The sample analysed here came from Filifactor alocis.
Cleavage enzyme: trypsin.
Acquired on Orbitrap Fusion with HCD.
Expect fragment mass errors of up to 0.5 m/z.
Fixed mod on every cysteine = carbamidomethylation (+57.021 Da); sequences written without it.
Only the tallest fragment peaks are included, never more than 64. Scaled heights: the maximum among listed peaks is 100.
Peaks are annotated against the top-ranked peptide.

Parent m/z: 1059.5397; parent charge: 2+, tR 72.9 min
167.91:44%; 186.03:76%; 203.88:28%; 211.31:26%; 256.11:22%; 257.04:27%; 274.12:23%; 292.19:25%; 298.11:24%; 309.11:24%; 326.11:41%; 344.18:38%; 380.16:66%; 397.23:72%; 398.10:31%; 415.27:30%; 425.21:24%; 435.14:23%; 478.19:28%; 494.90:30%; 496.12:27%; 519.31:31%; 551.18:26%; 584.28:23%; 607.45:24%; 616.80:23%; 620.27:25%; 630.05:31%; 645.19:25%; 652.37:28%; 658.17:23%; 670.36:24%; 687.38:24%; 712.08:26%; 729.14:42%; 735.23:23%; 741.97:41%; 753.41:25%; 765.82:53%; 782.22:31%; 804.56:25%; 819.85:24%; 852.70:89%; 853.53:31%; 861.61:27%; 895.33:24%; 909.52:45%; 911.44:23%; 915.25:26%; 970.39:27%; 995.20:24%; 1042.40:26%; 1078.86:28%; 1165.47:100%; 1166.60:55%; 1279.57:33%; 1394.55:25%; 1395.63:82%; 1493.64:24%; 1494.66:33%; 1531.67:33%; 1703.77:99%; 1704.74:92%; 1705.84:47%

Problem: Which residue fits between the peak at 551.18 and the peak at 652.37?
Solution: The distance between the peaks is 101.19, which fits the residue mass of threonine (T), 101.05.

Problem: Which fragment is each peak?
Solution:
551.18  y5
652.37  y6 +T
1165.47  y11
1279.57  y12 +N
1394.55  y13 +D
1493.64  y14 +V
1703.77  y16 +PI
852.70  y16^2+
186.03  b2 +NA
344.18  b4 +GT
415.27  b5 +A
326.11  b4-18
1166.60  y11 13C
1704.74  y16 13C

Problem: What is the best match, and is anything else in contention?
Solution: NAGTAPIVDNPVTSETAYIGK, probability 0.99

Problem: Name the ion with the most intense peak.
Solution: m/z 1165.47 is y11: the last 11 residues (PVTSETAYIGK), charge 1+.

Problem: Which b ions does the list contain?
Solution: b2, b4 and b5.

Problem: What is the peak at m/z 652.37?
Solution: m/z 652.37 represents y6, namely the last 6 residues (TAYIGK), charge 1+.

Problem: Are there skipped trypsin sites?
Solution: None were missed.